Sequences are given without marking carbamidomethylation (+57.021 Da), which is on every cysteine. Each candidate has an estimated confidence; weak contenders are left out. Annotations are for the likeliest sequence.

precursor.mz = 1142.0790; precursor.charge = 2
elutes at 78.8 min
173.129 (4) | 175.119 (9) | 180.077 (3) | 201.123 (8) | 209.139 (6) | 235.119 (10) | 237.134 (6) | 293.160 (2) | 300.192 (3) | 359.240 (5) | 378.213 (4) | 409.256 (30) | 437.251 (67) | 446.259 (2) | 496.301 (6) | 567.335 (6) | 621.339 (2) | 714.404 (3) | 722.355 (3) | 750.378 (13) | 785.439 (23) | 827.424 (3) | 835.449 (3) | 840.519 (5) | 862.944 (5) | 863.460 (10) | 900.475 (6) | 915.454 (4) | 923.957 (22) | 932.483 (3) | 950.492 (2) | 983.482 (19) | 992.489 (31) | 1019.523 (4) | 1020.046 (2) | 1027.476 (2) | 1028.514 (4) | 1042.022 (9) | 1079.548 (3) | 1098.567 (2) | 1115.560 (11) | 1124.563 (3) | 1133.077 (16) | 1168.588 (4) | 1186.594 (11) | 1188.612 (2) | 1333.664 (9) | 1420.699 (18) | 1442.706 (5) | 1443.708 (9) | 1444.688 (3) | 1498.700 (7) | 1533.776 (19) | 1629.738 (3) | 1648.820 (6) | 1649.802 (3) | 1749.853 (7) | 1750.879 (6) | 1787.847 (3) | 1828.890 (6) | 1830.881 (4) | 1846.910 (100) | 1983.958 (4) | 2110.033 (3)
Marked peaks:
mz,ion
175.119,y1
359.240,y3
496.301,y4
567.335,y5
714.404,y6
785.439,y7
900.475,y8
1028.514,y9
1115.560,y10
1186.594,y11
1333.664,y12
1420.699,y13
1533.776,y14
1648.820,y15
1749.853,y16
1846.910,y17
923.957,y17^2
1983.958,y18
992.489,y18^2
1042.022,y19^2
1098.567,y20^2
201.123,b2
300.192,b3
437.251,b4
750.378,b7
863.460,b8
950.492,b9
1168.588,b11
1498.700,b14
1787.847,b17
1828.890,y17-H2O
915.454,y17-NH3^2
983.482,y18-H2O^2
932.483,b9-H2O
1079.548,b10-H2O
173.129,a2
409.256,a4
1133.077,precursor-H2O^2
209.139,internal VH-CO
235.119,internal HP
237.134,internal VH
Proposed sequence: SIVHPTDLSFASQDAFAHALR, 0.99
PTMs: none
Formula: C102H155N29O31
Calculated mass: 2282.1444 Da
Precursor mass error: -0.4 ppm
Matched intensity: 87%
Cleavages seen: 19 of 20
Measured neutral mass: 2282.143 Da

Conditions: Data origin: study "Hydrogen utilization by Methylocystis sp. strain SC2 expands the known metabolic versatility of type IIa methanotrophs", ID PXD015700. The biological material was derived from Methylocystis hydrogenophila. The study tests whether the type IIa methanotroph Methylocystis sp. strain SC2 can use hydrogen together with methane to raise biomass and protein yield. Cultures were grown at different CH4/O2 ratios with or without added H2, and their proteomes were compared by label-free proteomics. Sample details: strain: SC2; material: cells. Digestion: trypsin. MS/MS acquired on Q Exactive.